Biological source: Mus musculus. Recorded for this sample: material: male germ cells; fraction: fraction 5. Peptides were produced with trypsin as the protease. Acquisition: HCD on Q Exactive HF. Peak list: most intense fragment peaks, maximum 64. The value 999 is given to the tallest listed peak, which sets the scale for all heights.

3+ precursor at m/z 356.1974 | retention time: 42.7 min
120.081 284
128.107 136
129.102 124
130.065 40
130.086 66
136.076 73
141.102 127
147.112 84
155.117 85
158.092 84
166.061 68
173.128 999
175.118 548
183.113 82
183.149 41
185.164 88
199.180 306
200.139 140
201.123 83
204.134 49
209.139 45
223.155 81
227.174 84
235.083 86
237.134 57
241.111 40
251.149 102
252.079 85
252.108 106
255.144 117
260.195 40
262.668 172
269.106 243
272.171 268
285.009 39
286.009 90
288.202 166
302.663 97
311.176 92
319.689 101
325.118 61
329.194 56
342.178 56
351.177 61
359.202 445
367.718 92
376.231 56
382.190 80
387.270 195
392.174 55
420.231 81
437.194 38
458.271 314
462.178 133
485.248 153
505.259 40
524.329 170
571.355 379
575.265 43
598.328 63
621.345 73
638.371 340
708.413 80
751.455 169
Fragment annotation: y1 +R = 175.118, y2 +P = 272.171, y3 +S = 359.202, y4 +V = 458.271, y5 +L = 571.355, y6 +H = 708.413, y7²⁺ +M = 420.231, y1-NH3 = 158.092, y2-NH3 = 255.144, y3-NH3 = 342.178, a2 = 200.139, int. LMH = 382.190
Best candidate: NLMHLVSPR
Estimated confidence: 0.99
Modified residues: none
Mass error: -4.6 ppm
Backbone bonds with an ion: 7 of 8
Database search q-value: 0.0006
Taxon: Mus musculus
Measured neutral mass: 1065.570 Da
Residues the ladder does not order: N1-L2
Likely co-fragmented peptide: SIILNHVIR, charge 3, m/z 355.56; its peaks: b2 = 201.123, y2 = 288.202, y3 = 387.270, y4 = 524.329, y5 = 638.371, y6 = 751.455